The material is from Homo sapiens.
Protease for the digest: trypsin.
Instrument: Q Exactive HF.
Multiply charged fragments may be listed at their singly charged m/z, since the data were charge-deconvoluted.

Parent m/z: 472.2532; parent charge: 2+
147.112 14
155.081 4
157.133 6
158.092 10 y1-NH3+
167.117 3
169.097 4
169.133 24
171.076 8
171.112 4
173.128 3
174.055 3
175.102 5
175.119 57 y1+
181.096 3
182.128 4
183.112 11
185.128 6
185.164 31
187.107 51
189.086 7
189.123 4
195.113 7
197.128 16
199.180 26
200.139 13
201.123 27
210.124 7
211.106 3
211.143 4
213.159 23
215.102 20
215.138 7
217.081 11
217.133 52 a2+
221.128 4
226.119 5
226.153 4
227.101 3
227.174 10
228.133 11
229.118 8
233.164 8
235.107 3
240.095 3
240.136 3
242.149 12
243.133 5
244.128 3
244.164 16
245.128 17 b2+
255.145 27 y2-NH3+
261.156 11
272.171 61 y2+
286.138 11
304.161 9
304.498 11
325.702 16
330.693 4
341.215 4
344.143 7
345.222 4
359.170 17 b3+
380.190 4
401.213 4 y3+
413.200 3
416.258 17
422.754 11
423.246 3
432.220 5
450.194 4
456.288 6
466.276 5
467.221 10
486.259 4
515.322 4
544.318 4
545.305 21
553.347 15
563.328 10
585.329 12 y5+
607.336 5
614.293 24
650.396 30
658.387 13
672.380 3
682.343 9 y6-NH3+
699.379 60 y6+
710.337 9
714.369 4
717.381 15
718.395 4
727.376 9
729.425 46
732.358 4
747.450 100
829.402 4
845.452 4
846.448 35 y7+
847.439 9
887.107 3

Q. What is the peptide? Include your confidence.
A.
#1 PFNIAEPR - 98%

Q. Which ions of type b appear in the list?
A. b2 and b3.

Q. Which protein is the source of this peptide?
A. Zinc finger protein 281 (ZNF281, Q9Y2X9), residues 625 to 632.